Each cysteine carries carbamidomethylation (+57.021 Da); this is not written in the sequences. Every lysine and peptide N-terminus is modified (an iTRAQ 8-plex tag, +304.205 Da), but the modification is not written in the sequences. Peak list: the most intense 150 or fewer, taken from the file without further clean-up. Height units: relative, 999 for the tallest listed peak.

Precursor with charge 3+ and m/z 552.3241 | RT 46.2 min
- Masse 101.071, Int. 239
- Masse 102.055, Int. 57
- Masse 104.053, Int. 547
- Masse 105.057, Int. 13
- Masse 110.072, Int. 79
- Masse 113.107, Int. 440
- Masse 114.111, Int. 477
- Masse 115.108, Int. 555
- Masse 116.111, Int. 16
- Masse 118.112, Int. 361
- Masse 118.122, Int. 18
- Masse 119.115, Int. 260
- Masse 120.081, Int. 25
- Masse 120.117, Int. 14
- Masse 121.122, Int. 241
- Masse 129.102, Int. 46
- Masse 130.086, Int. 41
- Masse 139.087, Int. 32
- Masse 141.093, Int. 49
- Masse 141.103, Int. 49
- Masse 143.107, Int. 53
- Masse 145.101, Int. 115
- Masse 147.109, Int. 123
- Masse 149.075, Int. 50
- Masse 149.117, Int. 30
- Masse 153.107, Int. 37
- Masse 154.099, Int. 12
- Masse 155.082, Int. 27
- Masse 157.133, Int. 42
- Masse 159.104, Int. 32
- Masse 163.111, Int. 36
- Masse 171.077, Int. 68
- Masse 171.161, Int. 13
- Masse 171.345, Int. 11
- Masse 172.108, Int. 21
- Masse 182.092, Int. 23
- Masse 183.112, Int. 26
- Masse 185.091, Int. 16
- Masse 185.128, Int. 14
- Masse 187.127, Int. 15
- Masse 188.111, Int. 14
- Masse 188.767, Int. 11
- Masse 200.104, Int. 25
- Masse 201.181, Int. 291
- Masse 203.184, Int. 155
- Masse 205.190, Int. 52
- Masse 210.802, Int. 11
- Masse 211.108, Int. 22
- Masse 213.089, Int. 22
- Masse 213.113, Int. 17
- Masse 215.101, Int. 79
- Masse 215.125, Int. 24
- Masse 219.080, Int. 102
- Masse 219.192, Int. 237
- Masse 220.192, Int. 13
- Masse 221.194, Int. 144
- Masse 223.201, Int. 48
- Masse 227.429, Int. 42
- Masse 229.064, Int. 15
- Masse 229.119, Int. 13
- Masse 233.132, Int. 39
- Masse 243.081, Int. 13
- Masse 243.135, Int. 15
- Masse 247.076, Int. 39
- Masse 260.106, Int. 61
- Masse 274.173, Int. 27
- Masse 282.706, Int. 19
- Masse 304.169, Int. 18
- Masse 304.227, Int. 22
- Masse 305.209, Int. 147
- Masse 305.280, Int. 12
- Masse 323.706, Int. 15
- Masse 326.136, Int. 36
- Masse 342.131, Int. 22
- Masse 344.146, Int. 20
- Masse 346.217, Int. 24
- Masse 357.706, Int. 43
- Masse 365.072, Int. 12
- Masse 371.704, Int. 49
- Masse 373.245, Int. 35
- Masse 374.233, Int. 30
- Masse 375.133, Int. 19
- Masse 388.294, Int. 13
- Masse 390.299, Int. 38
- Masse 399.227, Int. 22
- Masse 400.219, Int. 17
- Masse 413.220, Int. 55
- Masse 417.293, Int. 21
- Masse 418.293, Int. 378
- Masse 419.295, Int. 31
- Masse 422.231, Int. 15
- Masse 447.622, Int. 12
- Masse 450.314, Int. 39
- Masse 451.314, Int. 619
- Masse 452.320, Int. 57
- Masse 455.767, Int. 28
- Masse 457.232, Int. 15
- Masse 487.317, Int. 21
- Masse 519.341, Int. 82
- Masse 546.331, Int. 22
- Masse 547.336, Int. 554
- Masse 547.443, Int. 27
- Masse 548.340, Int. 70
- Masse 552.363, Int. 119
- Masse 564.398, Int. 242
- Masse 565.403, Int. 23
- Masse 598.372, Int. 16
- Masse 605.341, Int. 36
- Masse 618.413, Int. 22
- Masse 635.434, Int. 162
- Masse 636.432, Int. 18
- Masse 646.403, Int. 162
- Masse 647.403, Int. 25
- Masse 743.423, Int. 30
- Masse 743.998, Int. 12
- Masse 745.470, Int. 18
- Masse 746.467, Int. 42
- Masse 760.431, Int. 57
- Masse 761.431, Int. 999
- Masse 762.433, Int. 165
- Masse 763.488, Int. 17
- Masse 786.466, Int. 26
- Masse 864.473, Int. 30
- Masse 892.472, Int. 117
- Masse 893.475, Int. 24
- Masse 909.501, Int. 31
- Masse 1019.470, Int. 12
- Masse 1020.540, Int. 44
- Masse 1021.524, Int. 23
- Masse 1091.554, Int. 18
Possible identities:
  LEVN[+0.9840]MQALK [secure]
Calculated monoisotopic mass: 1653.9585 Da
Backbone bonds with an ion: 8 of 8
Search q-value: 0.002
Source protein: Myosin-11 (MYH11, A0A452E5B5)
Location: 1565-1573
Fragment assignments: immonium Q 101.071, immonium E 102.055, immonium M 104.053, immonium M M+1 105.057, reporter 113.107, reporter 114.111, reporter 115.108, reporter 116.111, reporter 118.112, reporter 118.122, reporter 119.115, reporter 120.117, reporter 121.122, int. AL-CO 157.133, int. AL 185.128, int. VN[+0.9840] 215.101, int. MQ 260.106, y2 2+ 282.706, cleaved tag 305.209, int. N[+0.9840]MQ 375.133, a1 390.299, b1 418.293, b1 M+1 419.295, y1 451.314, y1 M+1 452.320, a2 519.341, b2 547.336, b2 M+1 548.340, y2 564.398, y2 M+1 565.403, a3 618.413, y3 635.434, y3 M+1 636.432, b3 646.403, b3 M+1 647.403, b4-H2O 743.423, y4-NH3 746.467, b4 761.431, b4 M+1 762.433, y4 763.488, a5 864.473, b5 892.472, b5 M+1 893.475, b6 1020.540, b7 1091.554

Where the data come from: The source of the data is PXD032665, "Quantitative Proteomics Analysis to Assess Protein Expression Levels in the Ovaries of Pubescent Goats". In terms of species, the sample is from Capra hircus. Sample details: strain: Anhui white goat; material: ovary; itraq mix: prepubertal and pubertal ovaries. The protease used was trypsin. The spectra were recorded on Q Exactive HF.